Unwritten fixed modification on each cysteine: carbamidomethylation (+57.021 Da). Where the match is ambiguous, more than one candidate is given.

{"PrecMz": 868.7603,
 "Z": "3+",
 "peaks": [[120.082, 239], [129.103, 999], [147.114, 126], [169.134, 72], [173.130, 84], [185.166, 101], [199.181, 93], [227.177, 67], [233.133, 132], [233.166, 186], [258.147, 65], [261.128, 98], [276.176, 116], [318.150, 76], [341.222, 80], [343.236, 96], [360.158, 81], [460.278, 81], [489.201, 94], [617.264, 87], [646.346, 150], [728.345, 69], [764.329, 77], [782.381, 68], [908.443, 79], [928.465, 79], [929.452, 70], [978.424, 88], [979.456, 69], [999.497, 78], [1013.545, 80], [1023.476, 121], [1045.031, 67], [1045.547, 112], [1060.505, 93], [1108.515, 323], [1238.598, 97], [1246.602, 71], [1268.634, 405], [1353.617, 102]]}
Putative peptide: LFKPFDEQFVDSKDFDGEALEK
ID confidence: good
Calculated monoisotopic mass: 2603.2431 Da
Precursor error: +6.1 ppm
Share of listed intensity explained: 55%
Cleavages seen: 8 of 21
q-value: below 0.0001
Order not fixed by the main ion series: L1-V10, S12-K13, F15-D16, G17-E18, L20-E21
Identified fragments: 147.114 = y1+, 460.278 = y4+, 646.346 = y6+, 908.443 = y8+, 1023.476 = y9+, 1238.598 = y11+, 1353.617 = y12+, 1108.515 = b19++, 129.103 = y1-H2O+, 258.147 = y2-H2O+, 233.166 = a2+, 360.158 = PFD internal, 489.201 = PFDE internal, 617.264 = PFDEQ internal, 764.329 = PFDEQF internal, 120.082 = imm(F)

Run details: Sample species: Arabidopsis thaliana. Sample details: strain: Col-0; genotype: wild type; material: seedlings (cotyledons); treatment: lincomycin; time: 6 days after sowing; extract: soluble protein fraction. Protein cleavage by trypsin. The mass spectrometer was Q Exactive.